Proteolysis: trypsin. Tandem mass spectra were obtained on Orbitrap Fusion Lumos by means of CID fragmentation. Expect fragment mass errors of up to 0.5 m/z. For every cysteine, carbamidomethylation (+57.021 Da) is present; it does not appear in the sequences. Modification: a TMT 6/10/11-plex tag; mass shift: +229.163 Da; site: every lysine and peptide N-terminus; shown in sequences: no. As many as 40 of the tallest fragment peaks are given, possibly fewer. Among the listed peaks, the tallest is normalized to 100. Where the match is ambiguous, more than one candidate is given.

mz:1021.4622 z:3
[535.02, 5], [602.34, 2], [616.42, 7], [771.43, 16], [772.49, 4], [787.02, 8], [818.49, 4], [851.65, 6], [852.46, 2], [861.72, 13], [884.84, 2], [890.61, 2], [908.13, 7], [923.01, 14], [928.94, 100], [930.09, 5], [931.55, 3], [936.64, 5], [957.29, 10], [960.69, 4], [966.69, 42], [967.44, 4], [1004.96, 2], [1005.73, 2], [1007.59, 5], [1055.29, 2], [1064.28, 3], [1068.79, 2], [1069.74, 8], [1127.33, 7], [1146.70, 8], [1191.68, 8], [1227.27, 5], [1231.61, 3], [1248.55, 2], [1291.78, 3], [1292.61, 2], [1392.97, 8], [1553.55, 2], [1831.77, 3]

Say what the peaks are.
y11+ 1248.55; y16+ 1831.77; y19++ 1146.70; b5+ 771.43; b6+ 931.55; b7+ 1068.79; b7++ 535.02; b8+ 1231.61; b8++ 616.42; b11++ 787.02; b12++ 851.65; b13++ 908.13; b14++ 936.64; b15++ 1004.96; b16++ 1069.74; b17++ 1127.33; b19++ 1227.27; b19+++ 818.49; b20++ 1291.78; b20+++ 861.72; b22++ 1392.97; b22+++ 928.94; b23+++ 966.69; b22-H2O+++ 923.01; b5+ iso1 772.49

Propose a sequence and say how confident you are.
TLVLDCHYPEDEIGHEDEAESDIF (99%)